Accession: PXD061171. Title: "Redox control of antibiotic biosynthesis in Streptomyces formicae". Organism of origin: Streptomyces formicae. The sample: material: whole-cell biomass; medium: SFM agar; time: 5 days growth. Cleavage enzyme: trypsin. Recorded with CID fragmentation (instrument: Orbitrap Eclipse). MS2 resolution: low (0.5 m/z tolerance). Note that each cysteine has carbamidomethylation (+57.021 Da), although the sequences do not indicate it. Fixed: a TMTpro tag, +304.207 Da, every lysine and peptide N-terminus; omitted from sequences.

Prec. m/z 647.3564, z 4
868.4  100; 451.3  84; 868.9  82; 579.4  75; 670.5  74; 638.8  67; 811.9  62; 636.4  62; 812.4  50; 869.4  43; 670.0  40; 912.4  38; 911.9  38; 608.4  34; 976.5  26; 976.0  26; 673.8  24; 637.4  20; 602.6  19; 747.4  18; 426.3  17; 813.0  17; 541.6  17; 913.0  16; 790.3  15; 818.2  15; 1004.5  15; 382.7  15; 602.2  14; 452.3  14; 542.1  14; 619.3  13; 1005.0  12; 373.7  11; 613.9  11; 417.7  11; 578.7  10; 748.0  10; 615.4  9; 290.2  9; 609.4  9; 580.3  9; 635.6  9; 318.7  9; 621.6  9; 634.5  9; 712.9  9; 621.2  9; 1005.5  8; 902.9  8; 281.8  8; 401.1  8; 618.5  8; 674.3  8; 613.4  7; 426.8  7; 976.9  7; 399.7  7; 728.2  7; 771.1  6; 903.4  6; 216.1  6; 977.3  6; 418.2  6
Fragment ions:
451.3 y1 +K
579.4 y2 +Q
290.2 y2^2
636.4 y3 +G
318.7 y3^2
426.3 y5^2 +SQ
621.2 y8^2 +FEI
673.8 b9^2
811.9 b11^2 +FE
868.4 b12^2 +I
912.4 b13^2 +S
976.5 b14^2 +Q
1004.5 b15^2 +G
618.5 y3-H2O
747.4 b10^2 or y4-NH3
452.3 y1 13C
580.3 y2 13C
637.4 y3 13C
Sequence: TLEEGQRVEFEISQGQK, almost certain, 99%
Mods: only the fixed ones | Formula: C100[13C]14H186N26[15N]4O37 | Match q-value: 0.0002 | Measured neutral mass: 2585.396 Da